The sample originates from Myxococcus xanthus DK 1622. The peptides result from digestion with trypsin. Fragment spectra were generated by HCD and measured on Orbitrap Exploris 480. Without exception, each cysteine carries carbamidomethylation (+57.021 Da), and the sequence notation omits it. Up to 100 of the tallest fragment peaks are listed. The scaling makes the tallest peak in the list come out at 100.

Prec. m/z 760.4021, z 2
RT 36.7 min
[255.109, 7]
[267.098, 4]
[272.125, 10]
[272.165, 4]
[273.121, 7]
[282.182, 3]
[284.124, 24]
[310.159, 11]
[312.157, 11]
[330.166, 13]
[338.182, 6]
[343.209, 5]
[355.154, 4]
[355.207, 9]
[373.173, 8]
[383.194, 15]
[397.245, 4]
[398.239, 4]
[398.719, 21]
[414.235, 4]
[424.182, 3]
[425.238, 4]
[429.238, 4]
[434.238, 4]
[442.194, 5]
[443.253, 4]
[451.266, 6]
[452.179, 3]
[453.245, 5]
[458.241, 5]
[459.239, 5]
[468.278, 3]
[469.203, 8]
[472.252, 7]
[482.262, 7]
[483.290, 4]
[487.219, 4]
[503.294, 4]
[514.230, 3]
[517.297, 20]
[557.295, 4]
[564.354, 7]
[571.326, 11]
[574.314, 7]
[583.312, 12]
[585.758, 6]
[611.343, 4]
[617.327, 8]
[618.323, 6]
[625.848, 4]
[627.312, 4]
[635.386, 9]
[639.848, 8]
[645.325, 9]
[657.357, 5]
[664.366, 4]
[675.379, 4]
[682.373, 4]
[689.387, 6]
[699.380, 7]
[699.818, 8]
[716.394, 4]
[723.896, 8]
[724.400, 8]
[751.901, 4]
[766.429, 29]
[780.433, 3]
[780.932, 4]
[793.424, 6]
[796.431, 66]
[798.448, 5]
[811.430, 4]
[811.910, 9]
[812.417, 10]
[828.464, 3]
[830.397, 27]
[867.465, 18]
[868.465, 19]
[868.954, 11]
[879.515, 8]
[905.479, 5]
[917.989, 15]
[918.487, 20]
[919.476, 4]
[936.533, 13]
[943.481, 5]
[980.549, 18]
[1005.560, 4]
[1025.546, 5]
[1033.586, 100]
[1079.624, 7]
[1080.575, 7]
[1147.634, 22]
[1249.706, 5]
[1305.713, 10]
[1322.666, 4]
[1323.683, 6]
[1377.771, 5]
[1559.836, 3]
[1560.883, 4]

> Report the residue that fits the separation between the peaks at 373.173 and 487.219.
The gap is 114.046, which matches asparagine (N), residue mass 114.043.

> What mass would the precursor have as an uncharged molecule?
From (m/z − 1.00728) × 2 we get 1518.790 Da.

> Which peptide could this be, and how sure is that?
DVGTNPGIMALLYR
Confidence: 0.99

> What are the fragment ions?
mz,ion
1033.586,y9
766.429,y6
1147.634,y10
517.297,y9²⁺
936.533,y8
272.125,b3
1305.713,y12
635.386,y5
879.515,y7
469.203,b5-H2O
373.173,b4
255.109,int. GTN-H2O
574.314,y10²⁺
273.121,int. GTN
564.354,y4
451.266,y3
338.182,y2
434.238,y3-NH3
487.219,b5

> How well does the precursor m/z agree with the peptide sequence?
Calculation gives m/z 760.4005, hence an error of +2.1 ppm.

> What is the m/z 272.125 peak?
Ion: b3. m/z: 272.125. Corresponds to the first 3 residues (DVG), charge 1+.